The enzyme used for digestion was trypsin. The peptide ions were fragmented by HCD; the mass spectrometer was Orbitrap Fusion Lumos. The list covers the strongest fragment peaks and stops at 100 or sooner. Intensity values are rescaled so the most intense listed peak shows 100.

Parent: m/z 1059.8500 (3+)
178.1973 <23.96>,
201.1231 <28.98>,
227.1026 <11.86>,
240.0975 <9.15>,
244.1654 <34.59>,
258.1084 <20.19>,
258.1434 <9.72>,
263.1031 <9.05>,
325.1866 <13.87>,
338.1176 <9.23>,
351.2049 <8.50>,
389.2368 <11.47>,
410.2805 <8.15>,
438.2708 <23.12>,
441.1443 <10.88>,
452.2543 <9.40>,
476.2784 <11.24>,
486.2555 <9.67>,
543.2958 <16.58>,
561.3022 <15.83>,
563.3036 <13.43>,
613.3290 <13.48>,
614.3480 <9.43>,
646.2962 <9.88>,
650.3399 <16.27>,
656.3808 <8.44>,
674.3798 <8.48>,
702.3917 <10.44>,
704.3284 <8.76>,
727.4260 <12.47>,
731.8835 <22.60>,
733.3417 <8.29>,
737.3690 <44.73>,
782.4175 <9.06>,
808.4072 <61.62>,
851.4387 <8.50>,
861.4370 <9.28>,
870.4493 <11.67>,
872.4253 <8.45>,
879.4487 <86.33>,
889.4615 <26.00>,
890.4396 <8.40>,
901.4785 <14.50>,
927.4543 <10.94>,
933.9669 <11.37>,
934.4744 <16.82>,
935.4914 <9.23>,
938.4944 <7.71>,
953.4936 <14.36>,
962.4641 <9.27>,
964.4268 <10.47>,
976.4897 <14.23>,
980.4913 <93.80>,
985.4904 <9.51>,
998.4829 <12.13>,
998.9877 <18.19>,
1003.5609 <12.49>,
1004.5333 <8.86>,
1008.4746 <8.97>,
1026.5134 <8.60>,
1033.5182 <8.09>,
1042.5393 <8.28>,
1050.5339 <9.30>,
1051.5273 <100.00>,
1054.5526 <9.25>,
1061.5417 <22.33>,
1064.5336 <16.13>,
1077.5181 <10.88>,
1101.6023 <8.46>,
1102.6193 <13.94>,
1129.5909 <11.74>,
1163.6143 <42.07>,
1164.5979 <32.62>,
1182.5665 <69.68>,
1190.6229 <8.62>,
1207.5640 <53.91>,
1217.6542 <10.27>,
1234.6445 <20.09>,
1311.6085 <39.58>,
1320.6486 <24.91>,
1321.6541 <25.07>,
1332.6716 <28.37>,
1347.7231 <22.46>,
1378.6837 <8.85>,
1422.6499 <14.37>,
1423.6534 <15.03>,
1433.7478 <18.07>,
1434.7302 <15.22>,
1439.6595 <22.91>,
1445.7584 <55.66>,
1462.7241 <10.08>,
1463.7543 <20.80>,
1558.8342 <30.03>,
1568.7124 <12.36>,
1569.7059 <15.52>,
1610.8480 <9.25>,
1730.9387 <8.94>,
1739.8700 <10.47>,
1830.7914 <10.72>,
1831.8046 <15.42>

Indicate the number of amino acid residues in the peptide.
Number of residues: 28.

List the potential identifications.
DIKEKLC[Propionamide]YVALDFEQEMATAASSSSLEK
Reliability: 90%

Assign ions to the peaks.
1051.5273 is y11, 980.4913 is y10, 879.4487 is y9, 1182.5665 is y12, 808.4072 is y8, 1445.7584 is b12-NH3, 737.3690 is y7, 1163.6143 is b9, 1311.6085 is y13, 201.1231 is a2, 1439.6595 is y14, 731.8835 is b12++, 1347.7231 is b11, 258.1084 is int. EQ, 1234.6445 is b10, 998.9877 is b16++ M+1, 934.4744 is b15++ M+1, 650.3399 is y6, 1064.5336 is b8, 1569.7059 is y15 M+1, 1831.8046 is y17 M+1, 1423.6534 is y14-NH3 M+1, 901.4785 is b7, 1422.6499 is y14-NH3, 563.3036 is y5, 727.4260 is b6, 1568.7124 is y15, 998.4829 is b16++, 389.2368 is y3, 933.9669 is b15++, 476.2784 is y4, 1830.7914 is y17, 258.1434 is y2-H2O, 486.2555 is b4, 614.3480 is b5, 861.4370 is y9-H2O, 962.4641 is y10-H2O, 338.1176 is int. C[Propionamide]Y, 240.0975 is int. EQ-H2O, 263.1031 is int. DF, 674.3798 is b11++, 1033.5182 is y11-H2O

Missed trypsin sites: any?
Cleavage was missed after K3 and K5, for a total of 2.

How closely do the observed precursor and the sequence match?
Compared with the calculated m/z (1059.8492), the error amounts to +0.8 ppm.

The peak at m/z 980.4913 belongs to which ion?
The m/z 980.4913 peak is y10, meaning the last 10 residues (TAASSSSLEK), charge 1+.

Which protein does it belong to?
Actin, cytoplasmic 2 (ACTG1, P63261), residues 211 to 238; number of other genes with the same peptide: 2.